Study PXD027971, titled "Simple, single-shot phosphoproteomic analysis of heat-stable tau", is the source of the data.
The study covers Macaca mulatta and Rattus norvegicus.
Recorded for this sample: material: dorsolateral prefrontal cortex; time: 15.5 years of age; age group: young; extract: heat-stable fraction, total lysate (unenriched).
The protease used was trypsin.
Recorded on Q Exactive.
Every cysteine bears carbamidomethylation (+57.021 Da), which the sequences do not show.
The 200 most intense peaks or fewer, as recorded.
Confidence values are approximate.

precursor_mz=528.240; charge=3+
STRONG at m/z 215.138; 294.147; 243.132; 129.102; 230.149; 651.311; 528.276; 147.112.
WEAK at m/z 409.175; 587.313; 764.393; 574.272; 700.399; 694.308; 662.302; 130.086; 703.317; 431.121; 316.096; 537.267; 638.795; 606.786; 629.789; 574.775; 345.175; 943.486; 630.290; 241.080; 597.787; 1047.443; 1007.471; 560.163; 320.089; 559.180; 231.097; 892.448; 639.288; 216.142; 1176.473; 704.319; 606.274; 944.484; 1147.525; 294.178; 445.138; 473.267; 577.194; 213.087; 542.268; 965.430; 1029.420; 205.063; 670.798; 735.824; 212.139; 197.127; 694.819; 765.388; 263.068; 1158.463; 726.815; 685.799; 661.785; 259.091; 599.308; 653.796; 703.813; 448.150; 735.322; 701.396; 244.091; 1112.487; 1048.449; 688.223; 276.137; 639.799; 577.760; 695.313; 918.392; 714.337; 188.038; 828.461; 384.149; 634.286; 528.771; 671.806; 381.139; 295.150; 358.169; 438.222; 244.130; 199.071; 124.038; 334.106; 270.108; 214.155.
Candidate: IEEGM[+15.9949]DQINKDM[+15.9949]K
Chance of being right: 99%
PTMs: oxidation on M5 and oxidation on M12
Calculated monoisotopic mass: 1581.7015 Da
Intensity explained: 72%
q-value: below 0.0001
Observed mass: 1581.698 Da
Stretches of unproven order: none
Marked peaks: y1-H2O (129.10); y1-NH3 (130.09); y1 (147.11); internal GM[+15.9949] (205.06); a2 (215.14); a2 iso1 (216.14); y2-CH4SO (230.15); internal EE-CO (231.10); internal EE-H2O (241.08); b2 (243.13); internal DQ (244.09); internal KD (244.13); internal EE (259.09); internal M[+15.9949]D (263.07); y2-H2O (276.14); y2 (294.15); y2 iso1 (295.15); internal EGM[+15.9949]-H2O (316.10); internal GM[+15.9949]D (320.09); internal EGM[+15.9949] (334.11); y3-CH4SO (345.18); internal NKD (358.17); y3 (409.18); y7-NH3²⁺ (438.22); internal GM[+15.9949]DQ (448.15); y4-CH4SO (473.27); y4 (537.27); y10-CH4SO²⁺ (574.27); y10-CH4SO²⁺ iso1 (574.78); y9²⁺ (577.76); y5-CH4SO (587.31); y10²⁺ (606.27); y5-NH3 (634.29); y11-CH4SO²⁺ (638.80); y5 (651.31); y11-H2O²⁺ (661.79); y11²⁺ (670.80); y6-CH4SO (700.40); y12-CH4SO²⁺ (703.32); y12-CH4SO²⁺ iso1 (703.81); y12-CH4SO²⁺ iso2 (704.32); y12²⁺ (735.32); y12²⁺ iso1 (735.82); y6 (764.39); y7 (892.45); y8-CH4SO (943.49); y8-CH4SO iso1 (944.48); y8 (1007.47); b9-NH3 (1029.42)